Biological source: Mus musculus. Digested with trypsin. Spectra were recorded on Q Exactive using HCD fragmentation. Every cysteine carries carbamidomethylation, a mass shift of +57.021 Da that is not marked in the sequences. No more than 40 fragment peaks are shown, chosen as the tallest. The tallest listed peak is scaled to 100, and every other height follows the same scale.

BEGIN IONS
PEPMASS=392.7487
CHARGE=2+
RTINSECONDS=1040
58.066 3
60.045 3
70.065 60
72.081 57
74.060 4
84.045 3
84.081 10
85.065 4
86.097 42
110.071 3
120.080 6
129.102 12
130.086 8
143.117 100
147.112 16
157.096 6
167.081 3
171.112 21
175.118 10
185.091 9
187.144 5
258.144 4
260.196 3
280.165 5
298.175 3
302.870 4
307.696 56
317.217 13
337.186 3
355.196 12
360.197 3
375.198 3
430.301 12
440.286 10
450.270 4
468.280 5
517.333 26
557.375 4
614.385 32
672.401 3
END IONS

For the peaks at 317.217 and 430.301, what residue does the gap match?
Peak-to-peak difference 113.084; matches leucine or isoleucine (L/I), residue mass 113.084.

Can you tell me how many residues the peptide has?
It contains 8 residues.

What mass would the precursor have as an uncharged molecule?
The expression (m/z − 1.00728) × 2 evaluates to 783.483 Da.

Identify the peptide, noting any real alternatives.
GIPSLGIK (confidence 99%)

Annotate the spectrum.
60.045 [immonium S] | 70.065 [immonium P] | 84.081 [immonium K-NH3] | 86.097 [immonium L/I] | 129.102 [y1-H2O] | 130.086 [y1-NH3] | 143.117 [a2] | 147.112 [y1] | 157.096 [internal PS-CO] | 167.081 [internal PS-H2O] | 171.112 [b2] | 185.091 [internal PS] | 258.144 [internal SLG] | 260.196 [y2] | 280.165 [internal IPS-H2O] | 298.175 [internal IPS] | 307.696 [y6(2+)] | 317.217 [y3] | 337.186 [b4-H2O] | 355.196 [b4] | 430.301 [y4] | 440.286 [a5] | 450.270 [b5-H2O] | 468.280 [b5] | 517.333 [y5] | 614.385 [y6]